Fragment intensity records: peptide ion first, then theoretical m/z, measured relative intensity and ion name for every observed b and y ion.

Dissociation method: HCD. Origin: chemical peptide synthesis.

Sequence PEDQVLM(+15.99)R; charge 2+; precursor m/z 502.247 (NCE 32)
m/z 175.119 intensidad 21 (y1)
m/z 227.103 intensidad 88 (b2)
m/z 322.154 intensidad 15 (y2)
m/z 342.130 intensidad 45 (b3)
m/z 435.238 intensidad 42 (y3)
m/z 470.188 intensidad 18 (b4)
m/z 534.307 intensidad 29 (y4)
m/z 569.257 intensidad 12 (b5)
m/z 662.365 intensidad 33 (y5)
m/z 682.341 intensidad 4 (b6)
m/z 777.392 intensidad 100 (y6)
m/z 906.435 intensidad 71 (y7)

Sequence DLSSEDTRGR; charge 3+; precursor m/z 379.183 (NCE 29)
m/z 175.119 intensidad 3 (y1)
m/z 229.118 intensidad 5 (b2)
m/z 232.140 intensidad 8 (y2)
m/z 245.148 intensidad 48 (y4++)
m/z 302.662 intensidad 6 (y5++)
m/z 367.183 intensidad 4 (y6++)
m/z 410.699 intensidad 14 (y7++)
m/z 454.215 intensidad 100 (y8++)
m/z 510.757 intensidad 1 (y9++)

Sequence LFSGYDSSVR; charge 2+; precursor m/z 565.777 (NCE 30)
m/z 175.119 intensidad 4 (y1)
m/z 261.160 intensidad 19 (b2)
m/z 348.192 intensidad 2 (b3)
m/z 363.674 intensidad 1 (y6++)
m/z 448.251 intensidad 11 (y4)
m/z 509.235 intensidad 2 (y9++)
m/z 563.278 intensidad 11 (y5)
m/z 726.342 intensidad 8 (y6)
m/z 783.363 intensidad 20 (y7)
m/z 870.395 intensidad 100 (y8)
m/z 1017.464 intensidad 12 (y9)

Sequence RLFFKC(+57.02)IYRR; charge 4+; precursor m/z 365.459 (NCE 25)
m/z 175.119 intensidad 10 (y1)
m/z 247.645 intensidad 2 (y3++)
m/z 256.471 intensidad 2 (y5+++)
m/z 270.192 intensidad 32 (b2)
m/z 299.169 intensidad 4 (y6+++)
m/z 304.187 intensidad 6 (y4++)
m/z 348.192 intensidad 9 (y7+++)
m/z 384.203 intensidad 100 (y5++)
m/z 397.215 intensidad 3 (y8+++)
m/z 417.261 intensidad 53 (b3)
m/z 426.731 intensidad 2 (b6++)
m/z 428.906 intensidad 4 (b9+++)
m/z 434.910 intensidad 7 (y9+++)
m/z 448.250 intensidad 90 (y6++)
m/z 521.784 intensidad 49 (y7++)
m/z 564.329 intensidad 23 (b4)
m/z 595.319 intensidad 7 (y8++)
m/z 651.861 intensidad 3 (y9++)
m/z 692.424 intensidad 4 (b5)

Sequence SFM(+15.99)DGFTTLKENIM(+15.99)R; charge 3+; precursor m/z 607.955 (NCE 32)
m/z 175.119 intensidad 17 (y1)
m/z 235.108 intensidad 44 (b2)
m/z 322.154 intensidad 4 (y2)
m/z 382.143 intensidad 5 (b3)
m/z 403.713 intensidad 12 (y6++)
m/z 435.238 intensidad 5 (y3)
m/z 460.255 intensidad 4 (y7++)
m/z 497.170 intensidad 3 (b4)
m/z 510.779 intensidad 14 (y8++)
m/z 549.281 intensidad 15 (y4)
m/z 561.303 intensidad 27 (y9++)
m/z 634.837 intensidad 15 (y10++)
m/z 663.348 intensidad 60 (y11++)
m/z 678.324 intensidad 38 (y5)
m/z 720.861 intensidad 82 (y12++)
m/z 794.379 intensidad 100 (y13++)
m/z 806.419 intensidad 36 (y6)
m/z 867.913 intensidad 3 (y14++)
m/z 919.503 intensidad 14 (y7)
m/z 1020.551 intensidad 15 (y8)
m/z 1121.598 intensidad 10 (y9)
m/z 1268.667 intensidad 1 (y10)

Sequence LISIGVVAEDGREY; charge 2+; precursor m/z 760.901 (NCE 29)
m/z 182.081 intensidad 5 (y1)
m/z 227.175 intensidad 41 (b2)
m/z 314.207 intensidad 37 (b3)
m/z 427.292 intensidad 1 (b4)
m/z 467.225 intensidad 1 (y3)
m/z 469.714 intensidad 1 (y8++)
m/z 484.313 intensidad 5 (b5)
m/z 524.246 intensidad 28 (y4)
m/z 583.381 intensidad 5 (b6)
m/z 604.301 intensidad 2 (y11++)
m/z 639.273 intensidad 17 (y5)
m/z 647.817 intensidad 1 (y12++)
m/z 670.364 intensidad 2 (b13++)
m/z 682.450 intensidad 2 (b7)
m/z 768.316 intensidad 25 (y6)
m/z 839.353 intensidad 74 (y7)
m/z 938.421 intensidad 82 (y8)
m/z 1037.490 intensidad 22 (y9)
m/z 1094.511 intensidad 100 (y10)
m/z 1207.595 intensidad 17 (y11)
m/z 1210.679 intensidad 1 (b12)
m/z 1294.627 intensidad 62 (y12)
m/z 1407.711 intensidad 2 (y13)